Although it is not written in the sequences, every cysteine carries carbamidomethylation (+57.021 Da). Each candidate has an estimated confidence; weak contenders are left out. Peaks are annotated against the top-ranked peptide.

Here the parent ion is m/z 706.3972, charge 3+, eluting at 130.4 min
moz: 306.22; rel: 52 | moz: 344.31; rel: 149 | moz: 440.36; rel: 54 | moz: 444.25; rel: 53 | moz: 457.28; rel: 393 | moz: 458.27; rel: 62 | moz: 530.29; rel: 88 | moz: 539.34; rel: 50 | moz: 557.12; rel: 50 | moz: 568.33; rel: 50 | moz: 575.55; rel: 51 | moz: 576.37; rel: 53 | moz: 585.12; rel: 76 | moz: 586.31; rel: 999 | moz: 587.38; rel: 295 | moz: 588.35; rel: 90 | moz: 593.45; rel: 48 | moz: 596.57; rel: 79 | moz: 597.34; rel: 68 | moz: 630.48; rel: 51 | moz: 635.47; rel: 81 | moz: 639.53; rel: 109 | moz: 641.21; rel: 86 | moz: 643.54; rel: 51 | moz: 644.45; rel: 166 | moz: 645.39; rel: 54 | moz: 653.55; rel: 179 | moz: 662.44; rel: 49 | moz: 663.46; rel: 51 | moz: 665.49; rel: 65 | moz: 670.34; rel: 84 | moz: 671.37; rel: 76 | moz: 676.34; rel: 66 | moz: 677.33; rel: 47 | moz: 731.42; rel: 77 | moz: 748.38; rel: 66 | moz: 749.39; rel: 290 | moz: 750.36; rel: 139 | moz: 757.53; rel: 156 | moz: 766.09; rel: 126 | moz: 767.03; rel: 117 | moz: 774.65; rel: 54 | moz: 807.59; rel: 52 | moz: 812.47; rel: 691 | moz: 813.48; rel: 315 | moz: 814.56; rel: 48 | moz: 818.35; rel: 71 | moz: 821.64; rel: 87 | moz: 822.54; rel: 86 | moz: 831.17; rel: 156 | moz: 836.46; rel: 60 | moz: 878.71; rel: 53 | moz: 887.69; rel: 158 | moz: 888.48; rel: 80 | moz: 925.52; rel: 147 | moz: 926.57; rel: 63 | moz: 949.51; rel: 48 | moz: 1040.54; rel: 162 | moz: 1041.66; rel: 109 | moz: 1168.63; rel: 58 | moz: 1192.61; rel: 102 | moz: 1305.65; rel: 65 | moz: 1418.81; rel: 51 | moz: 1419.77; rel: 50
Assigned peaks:
mz,ion
344.31,y(2)
457.28,y(3)
458.27,y(3)+i
530.29,b(10)-H2O²⁺
539.34,b(10)²⁺
568.33,y(4)-H2O
585.12,y(9)²⁺
586.31,y(4)
587.38,y(4)+i
641.21,y(10)²⁺
644.45,b(12)-H2O²⁺
653.55,b(12)²⁺
731.42,b(7)-H2O
749.39,b(7)
750.36,b(7)+i
757.53,b(14)-H2O²⁺
812.47,y(6)
813.48,y(6)+i
818.35,b(8)-H2O
831.17,b(15)²⁺
836.46,b(8)
887.69,b(16)²⁺
925.52,y(7)
926.57,y(7)+i
1040.54,y(8)
1041.66,y(8)+i
1168.63,y(9)
1192.61,b(11)
1305.65,b(12)
1418.81,b(13)
1419.77,b(13)+i
Rank 1: SK(+4)EETGISLQDLLLEIYR(+6) (0.99)
PTMs: a SILAC label on K2 and a heavy SILAC label on R18; Calculated mass: 2116.1661 Da; Intensity explained: 71%; Bonds covered: 10 of 17; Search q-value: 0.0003; Taxon: Homo sapiens; Order taken from the database: S1-I7, Y17-R18

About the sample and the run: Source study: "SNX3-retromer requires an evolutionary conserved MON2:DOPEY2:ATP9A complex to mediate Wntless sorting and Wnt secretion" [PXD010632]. Source species: Homo sapiens. The study identifies interaction partners of the retromer-associated sorting nexin SNX3 in human cells to understand how SNX3-retromer sorts the Wnt chaperone Wntless. GFP, GFP-SNX3 and GFP-SNX12 expressing RPE-1 cells were SILAC-labelled, immunoisolated with GFP traps, pooled and analysed together in one multiplexed LC-MS/MS dataset. Sample details: strain: RPE-1; material: cell lysate; extract: GFP nanotrap immunoprecipitation; silac channels: GFP (light), GFP-SNX3 (medium), GFP-SNX12 (heavy). The sample was digested using trypsin. The spectra come from LTQ Orbitrap Velos, and fragmentation was by CID. Low-resolution MS/MS; allow 0.5 m/z on fragment masses.